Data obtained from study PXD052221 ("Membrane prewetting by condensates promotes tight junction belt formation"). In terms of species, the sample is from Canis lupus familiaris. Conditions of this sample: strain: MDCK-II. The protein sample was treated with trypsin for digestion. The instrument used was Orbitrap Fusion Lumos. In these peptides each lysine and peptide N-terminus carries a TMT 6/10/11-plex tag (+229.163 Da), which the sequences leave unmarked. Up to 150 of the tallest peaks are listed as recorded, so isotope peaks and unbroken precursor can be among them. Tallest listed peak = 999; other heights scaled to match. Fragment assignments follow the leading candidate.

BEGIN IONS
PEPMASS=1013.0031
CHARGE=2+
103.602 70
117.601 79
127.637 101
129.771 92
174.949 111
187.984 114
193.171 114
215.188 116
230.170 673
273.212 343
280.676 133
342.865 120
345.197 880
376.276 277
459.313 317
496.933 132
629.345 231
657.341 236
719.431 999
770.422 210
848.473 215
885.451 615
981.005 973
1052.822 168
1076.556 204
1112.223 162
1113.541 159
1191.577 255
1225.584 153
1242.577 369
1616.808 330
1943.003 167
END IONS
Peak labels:
y1 376.276
b1 345.197
b4 657.341
b5 770.422
b6 885.451
b8 1113.541
b9 1242.577
y2-CH4SO 459.313
y4-CH4SO 719.431
y5-CH4SO 848.473
y7-CH4SO 1076.556
y8-CH4SO 1191.577
y12-CH4SO 1616.808
a4 629.345
parent-CH4SO^2+ 981.005
whole tag 230.170
Ranking:
1) DPSQIDNNEPYM(ox)K - 0.99
Modified residues: oxidation on M12; Precursor mass error: -0.5 ppm; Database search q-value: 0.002; Protein match: Eukaryotic translation initiation factor 3 subunit I (EIF3I, A0A8C0TDH6); Organism: Canis lupus; Observed mass: 2023.992 Da; Order taken from the database: P2-Q4, P10-M12